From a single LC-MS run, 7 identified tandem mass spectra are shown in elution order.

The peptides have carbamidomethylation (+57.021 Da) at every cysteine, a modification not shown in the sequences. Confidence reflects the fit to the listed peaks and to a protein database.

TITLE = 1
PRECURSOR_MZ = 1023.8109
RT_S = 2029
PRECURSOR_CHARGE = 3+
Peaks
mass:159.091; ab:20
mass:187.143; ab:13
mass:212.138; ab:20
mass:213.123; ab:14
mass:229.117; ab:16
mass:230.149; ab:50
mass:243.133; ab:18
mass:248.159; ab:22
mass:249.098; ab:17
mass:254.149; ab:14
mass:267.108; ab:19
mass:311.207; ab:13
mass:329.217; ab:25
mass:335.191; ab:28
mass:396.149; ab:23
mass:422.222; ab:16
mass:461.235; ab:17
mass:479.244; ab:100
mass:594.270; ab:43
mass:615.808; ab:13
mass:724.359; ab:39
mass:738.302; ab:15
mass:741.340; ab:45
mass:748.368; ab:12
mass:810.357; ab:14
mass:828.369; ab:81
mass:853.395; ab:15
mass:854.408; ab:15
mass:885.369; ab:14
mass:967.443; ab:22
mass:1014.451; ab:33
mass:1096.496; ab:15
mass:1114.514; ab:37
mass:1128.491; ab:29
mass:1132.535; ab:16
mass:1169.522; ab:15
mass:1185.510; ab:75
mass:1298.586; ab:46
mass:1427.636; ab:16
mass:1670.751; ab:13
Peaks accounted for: y2 +TK 248.16, y3 +S 335.19, y4 +S 422.22, y5 +G 479.24, y6 +D 594.27, y7 +F 741.34, y8 +S 828.37, y9 +W 1014.45, y10 +N 1128.49, y11 +G 1185.51, y12 +L 1298.59, y13 +E 1427.64, b2 +TK 230.15, b3 +V 329.22, b6 +EEH 724.36, b7 +E 853.40, b8 +N 967.44, b9 +F 1114.51, y5-H2O 461.24, y8-H2O 810.36, b2-H2O 212.14, b2-NH3 213.12, b3-H2O 311.21, b9-H2O 1096.50, int VE 229.12, int LE 243.13, int EH-H2O 249.10, int EH 267.11, int EEH 396.15, Imm-W 159.09
Leading candidate: TKVEEHENFKGTLEELGNWSFDGSSTK 99%

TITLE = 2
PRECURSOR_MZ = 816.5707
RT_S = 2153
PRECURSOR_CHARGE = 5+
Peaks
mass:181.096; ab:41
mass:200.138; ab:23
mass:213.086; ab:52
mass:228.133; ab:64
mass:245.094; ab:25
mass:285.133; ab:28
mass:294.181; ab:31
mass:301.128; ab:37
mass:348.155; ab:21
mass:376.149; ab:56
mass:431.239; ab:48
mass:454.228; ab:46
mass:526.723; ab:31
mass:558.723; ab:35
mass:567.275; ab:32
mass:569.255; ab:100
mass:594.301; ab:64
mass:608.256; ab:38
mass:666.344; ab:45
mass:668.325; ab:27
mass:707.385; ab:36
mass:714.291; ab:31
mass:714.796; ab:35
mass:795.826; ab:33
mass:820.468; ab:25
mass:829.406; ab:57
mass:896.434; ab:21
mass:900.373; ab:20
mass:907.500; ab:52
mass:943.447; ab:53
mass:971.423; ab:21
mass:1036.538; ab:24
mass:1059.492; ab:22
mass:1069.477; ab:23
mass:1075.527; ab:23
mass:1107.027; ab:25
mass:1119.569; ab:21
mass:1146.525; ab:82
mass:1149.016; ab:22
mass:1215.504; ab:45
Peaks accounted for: y2 +FK 294.18, y3 +H 431.24, y4 +Y 594.30, y5 +I 707.39, y6 +L 820.47, y7 +S 907.50, y8 +E 1036.54, y18++ 1107.03, b2 +M[Oxidation]P 245.09, b10++ 558.72, b11 +V 1215.50, b11++ 608.26, b13++ +PD 714.29, b14++ +Y 795.83, b2-CH4SO 181.10, int PDY 376.15, int PPKED 567.28, int PPKEDV 666.34, b13++ isotope 714.80
Leading candidate: M[Oxidation]PAGNEYHAEVPDYYLPPKEDVYNSM[Oxidation]ESLIYHFK 90%

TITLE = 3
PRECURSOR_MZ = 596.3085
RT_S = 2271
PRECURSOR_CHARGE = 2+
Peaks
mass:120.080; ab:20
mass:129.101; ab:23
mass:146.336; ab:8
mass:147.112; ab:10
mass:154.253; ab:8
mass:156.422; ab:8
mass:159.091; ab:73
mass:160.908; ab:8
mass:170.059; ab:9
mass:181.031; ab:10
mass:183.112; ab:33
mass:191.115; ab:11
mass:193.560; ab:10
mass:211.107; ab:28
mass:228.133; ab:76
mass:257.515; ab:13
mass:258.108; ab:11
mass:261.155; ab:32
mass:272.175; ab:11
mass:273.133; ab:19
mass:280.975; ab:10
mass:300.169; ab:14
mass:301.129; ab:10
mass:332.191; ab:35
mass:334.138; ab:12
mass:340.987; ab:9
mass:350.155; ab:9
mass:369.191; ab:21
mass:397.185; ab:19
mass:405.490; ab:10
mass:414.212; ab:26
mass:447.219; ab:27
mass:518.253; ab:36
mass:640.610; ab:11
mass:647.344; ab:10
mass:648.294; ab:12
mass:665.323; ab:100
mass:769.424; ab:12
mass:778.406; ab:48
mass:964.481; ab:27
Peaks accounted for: y1 +K 147.11, y2 +N 261.16, y3 +A 332.19, y4 +D 447.22, y5 +A 518.25, y6 +F 665.32, y7 +L 778.41, y8 +W 964.48, b2 +LN 228.13, b3 +W 414.21, y1-H2O 129.10, y6-NH3 648.29, b2-NH3 211.11, b3-NH3 397.19, int ADA 258.11, int WL-CO 272.18, int NW-CO 273.13, int WL 300.17, int NW 301.13, int FAD 334.14, Imm-F 120.08, Imm-W 159.09
Leading candidate: LNWLFADANK 99%

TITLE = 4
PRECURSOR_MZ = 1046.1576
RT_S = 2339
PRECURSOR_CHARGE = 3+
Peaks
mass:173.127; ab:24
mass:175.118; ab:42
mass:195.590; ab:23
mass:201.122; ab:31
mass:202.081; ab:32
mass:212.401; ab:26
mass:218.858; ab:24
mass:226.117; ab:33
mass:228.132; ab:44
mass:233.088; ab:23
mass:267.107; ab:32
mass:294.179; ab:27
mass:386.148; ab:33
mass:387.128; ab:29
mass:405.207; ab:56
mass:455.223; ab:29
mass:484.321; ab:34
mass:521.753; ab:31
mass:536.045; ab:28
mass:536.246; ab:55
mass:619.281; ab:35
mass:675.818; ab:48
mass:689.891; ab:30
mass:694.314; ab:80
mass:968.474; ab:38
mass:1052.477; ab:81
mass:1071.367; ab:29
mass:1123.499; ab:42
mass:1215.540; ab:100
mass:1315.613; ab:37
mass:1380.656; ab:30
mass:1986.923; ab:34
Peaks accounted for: y4 405.21, y5 +M 536.25, y7 +SA 694.31, y12 1215.54, b9 1052.48, b10 +A 1123.50, b11++ +N 619.28, b12++ +I 675.82, int SL-CO 173.13, int SL 201.12, int NS 202.08, int NI 228.13
Leading candidate: LKEQM[Oxidation]ASM[Oxidation]TANIASLNSVYGGMLSAMSNKG 90%

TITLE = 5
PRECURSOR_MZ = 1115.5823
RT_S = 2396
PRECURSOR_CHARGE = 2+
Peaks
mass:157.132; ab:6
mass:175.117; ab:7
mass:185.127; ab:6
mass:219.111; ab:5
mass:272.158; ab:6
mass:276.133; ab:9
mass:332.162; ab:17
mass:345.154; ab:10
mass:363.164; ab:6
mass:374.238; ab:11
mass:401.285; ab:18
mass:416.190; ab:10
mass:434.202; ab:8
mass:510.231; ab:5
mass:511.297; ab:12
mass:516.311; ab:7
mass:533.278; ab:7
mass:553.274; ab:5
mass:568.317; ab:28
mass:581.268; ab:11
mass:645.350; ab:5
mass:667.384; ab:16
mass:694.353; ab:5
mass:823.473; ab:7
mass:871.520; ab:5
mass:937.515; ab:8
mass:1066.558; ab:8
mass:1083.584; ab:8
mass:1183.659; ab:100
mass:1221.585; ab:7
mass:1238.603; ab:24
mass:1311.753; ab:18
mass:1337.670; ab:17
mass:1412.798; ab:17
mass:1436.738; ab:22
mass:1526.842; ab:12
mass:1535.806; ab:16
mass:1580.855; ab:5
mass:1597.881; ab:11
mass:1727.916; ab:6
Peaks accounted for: y1 +R 175.12, y3 +IL 401.29, y4 +D 516.31, y5 +E 645.35, y7 +LI 871.52, y10 +PTN 1183.66, y11 +K 1311.75, y12 +T 1412.80, y13 +N 1526.84, y14 +A 1597.88, b2 +AI 185.13, b3 +M[Oxidation] 332.16, y14-NH3 1580.86, a2 157.13, precursor-CH4SO++ 1083.58
Leading candidate: AIM[Oxidation]ATEANTKPTNLIEDILR 99%
Likely also present: AFGFSAIVVVGDENGVVGHGLGK/2 at m/z 1115.08, with b2 219.11, b3 276.13, y4 374.24, b5 510.23, y5 511.30, y6 568.32, b6 581.27, y7 667.38, b7 694.35, y9 823.47, y10 937.52, y11 1066.56, y13 1238.60, y14 1337.67, y15 1436.74, y16 1535.81

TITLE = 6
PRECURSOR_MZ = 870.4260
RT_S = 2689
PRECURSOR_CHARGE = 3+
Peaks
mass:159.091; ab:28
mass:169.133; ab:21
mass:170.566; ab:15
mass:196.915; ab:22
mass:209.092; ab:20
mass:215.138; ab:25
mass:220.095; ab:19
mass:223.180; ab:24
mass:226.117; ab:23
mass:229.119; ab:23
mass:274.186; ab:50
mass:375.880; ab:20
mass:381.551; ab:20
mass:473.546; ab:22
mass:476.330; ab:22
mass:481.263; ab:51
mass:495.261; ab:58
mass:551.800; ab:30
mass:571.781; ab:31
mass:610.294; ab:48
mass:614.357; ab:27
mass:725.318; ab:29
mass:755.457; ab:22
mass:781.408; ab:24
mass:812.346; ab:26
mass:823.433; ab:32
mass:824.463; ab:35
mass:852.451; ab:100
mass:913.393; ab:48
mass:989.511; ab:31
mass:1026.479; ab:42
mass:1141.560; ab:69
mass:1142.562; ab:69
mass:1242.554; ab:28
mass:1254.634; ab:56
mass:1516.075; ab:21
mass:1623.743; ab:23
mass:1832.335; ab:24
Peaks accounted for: y5 610.29, y6 +D 725.32, y7 +S 812.35, y8 +T 913.39, y9 +I 1026.48, y11 +SE 1242.55, b9 1141.56, b10 +I 1254.63, b6-NH3 781.41, Imm-W 159.09, b9 isotope 1142.56
Leading candidate: WILDRNDVEILSEITSDYGQSR 90%

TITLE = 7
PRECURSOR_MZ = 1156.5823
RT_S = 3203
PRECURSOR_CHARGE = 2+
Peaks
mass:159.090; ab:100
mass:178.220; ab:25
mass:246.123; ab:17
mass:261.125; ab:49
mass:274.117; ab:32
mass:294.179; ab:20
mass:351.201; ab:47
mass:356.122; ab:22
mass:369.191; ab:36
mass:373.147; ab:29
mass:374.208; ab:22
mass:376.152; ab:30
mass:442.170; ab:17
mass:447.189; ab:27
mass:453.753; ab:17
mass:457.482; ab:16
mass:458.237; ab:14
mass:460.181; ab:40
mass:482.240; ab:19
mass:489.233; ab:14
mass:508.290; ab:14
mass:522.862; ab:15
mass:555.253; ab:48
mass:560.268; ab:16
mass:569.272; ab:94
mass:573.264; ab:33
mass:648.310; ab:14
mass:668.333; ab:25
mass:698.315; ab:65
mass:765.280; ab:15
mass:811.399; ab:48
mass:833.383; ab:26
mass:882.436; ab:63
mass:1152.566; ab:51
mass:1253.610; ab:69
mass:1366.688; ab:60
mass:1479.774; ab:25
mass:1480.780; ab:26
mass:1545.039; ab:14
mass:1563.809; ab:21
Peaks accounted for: y2 +FK 294.18, y3 +G 351.20, y4 +M 482.24, y5 +S 569.27, y6 +E 698.32, y7 +L 811.40, y8 +A 882.44, y11 +GNV 1152.57, y12 +T 1253.61, y13 +L 1366.69, y14 +I 1479.77, b4 458.24, b5 +D 573.26, b7 +LM[Oxidation] 833.38, b3-H2O 369.19, b5-H2O 555.25, b6-H2O 668.33, int SW-CO 246.12, int LM[Oxidation] 261.13, int SW 274.12, int WAD 373.15, int LM[Oxidation]I 374.21, int DLM[Oxidation] 376.15, int ADLM[Oxidation] 447.19, int SWAD 460.18, int DLM[Oxidation]I 489.23, Imm-W 159.09, y14 isotope 1480.78
Leading candidate: ISWADLM[Oxidation]ILTGNVALESMGFK 99%

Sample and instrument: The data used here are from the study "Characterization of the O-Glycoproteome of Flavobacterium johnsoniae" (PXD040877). The sample was prepared from Flavobacterium johnsoniae UW101. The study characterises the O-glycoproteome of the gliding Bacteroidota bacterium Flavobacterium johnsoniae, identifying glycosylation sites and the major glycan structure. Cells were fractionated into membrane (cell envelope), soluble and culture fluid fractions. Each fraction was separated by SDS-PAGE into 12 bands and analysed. Recorded for this sample: strain: UW101; material: soluble fraction; extract: SDS-PAGE gel bands, trypsin digest. Digestion protease: trypsin. Measured on Orbitrap Fusion Lumos.